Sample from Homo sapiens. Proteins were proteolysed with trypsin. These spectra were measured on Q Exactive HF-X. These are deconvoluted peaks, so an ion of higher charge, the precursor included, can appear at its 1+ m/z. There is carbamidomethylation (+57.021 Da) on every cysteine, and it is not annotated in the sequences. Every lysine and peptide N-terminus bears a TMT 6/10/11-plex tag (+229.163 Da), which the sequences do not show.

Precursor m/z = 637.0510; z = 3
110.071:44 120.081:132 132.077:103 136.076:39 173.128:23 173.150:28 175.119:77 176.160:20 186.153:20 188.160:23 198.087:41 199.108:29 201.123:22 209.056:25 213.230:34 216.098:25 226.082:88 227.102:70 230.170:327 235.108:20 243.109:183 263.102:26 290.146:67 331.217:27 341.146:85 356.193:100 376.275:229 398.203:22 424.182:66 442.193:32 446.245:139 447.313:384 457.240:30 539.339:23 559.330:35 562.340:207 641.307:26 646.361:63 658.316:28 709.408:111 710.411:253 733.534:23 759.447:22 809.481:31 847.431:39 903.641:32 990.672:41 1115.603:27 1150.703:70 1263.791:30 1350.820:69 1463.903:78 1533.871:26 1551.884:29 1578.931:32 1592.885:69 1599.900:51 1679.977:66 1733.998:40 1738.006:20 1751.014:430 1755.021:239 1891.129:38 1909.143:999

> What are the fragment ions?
{"y1 +K": 376.275, "y2 +K": 733.534, "y4 +GL": 903.641, "y5 +S": 990.672, "y6 +C": 1150.703, "y7 +I": 1263.791, "y8 +S": 1350.820, "y9 +I": 1463.903, "y10 +D": 1578.931, "b1 +T": 331.217, "b2 +D": 446.245, "b3 +I": 559.330, "b4 +S": 646.361, "b5 +I": 759.447, "b10": 1533.871, "precursor": 1909.143, "tag ion": 230.170}

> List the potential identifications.
TDISICSGLKK - secure, 99%

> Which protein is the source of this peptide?
Calcium-activated chloride channel regulator 2 (CLCA2, Q9UQC9), residues 388 to 398.

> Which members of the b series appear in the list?
b1, b2, b3, b4, b5 and b10.

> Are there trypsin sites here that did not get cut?
Cleavage was missed after K10, for a total of 1.

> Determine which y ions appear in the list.
y1, y2, y4, y5, y6, y7, y8, y9 and y10.